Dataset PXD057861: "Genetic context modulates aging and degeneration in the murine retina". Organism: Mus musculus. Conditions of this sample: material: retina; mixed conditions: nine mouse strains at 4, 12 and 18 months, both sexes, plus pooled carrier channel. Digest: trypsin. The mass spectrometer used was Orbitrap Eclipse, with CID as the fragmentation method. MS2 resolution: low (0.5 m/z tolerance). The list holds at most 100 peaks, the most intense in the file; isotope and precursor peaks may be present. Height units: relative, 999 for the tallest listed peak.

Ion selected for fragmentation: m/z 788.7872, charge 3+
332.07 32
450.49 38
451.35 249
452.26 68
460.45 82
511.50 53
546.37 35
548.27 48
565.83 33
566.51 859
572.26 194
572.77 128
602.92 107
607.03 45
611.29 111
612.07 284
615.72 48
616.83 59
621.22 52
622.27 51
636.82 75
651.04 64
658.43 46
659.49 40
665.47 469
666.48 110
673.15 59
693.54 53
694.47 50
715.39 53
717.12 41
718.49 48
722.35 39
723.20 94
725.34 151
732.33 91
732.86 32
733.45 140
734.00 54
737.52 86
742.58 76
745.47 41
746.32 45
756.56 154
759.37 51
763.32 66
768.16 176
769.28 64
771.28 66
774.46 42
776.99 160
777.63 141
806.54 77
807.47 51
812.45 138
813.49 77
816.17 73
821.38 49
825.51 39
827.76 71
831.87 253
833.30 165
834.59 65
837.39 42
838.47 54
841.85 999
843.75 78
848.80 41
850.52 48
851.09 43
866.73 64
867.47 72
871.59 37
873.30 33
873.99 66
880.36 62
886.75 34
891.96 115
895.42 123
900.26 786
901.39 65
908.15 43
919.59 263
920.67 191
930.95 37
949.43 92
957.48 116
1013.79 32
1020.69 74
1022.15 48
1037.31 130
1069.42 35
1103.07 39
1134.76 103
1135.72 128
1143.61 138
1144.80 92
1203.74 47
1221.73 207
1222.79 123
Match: (tmtpro)-QLFLITNSPFSFVDK(tmtpro), 99%
Modified residues: a TMTpro tag on the N-terminus and a TMTpro tag on K15 | Chemical formula: C100[13C]14H176N20[15N]4O29 | Monoisotopic mass: 2363.3386 Da | Intensity explained: 56% | Cleavages seen: 12 of 14 | From protein: 5'-nucleotidase domain containing 2 (Nt5dc2, A0A2I3BR81) | Residues: 296-310 | Protein's organism: Mus musculus | Observed mass: 2363.340 Da | Residues the ladder does not order: Q1-L2, P9-F10
Peaks accounted for:
y1: 451.35
y1 iso1: 452.26
b5²⁺: 460.45
b2: 546.37
y2: 566.51
y7²⁺: 572.26
b8²⁺: 611.29
y3: 665.47
y3 iso1: 666.48
b3: 693.54
b10²⁺: 733.45
b11-H2O²⁺: 768.16
b11²⁺: 776.99
b4: 806.54
b4 iso1: 807.47
y4: 812.45
y4 iso1: 813.49
b12-H2O²⁺: 841.85
b12²⁺: 850.52
b13²⁺: 900.26
b5: 919.59
b5 iso1: 920.67
b14²⁺: 957.48
b6: 1020.69
b7: 1134.76
y7: 1143.61
y7 iso1: 1144.80
b8-H2O: 1203.74
b8: 1221.73
b8 iso1: 1222.79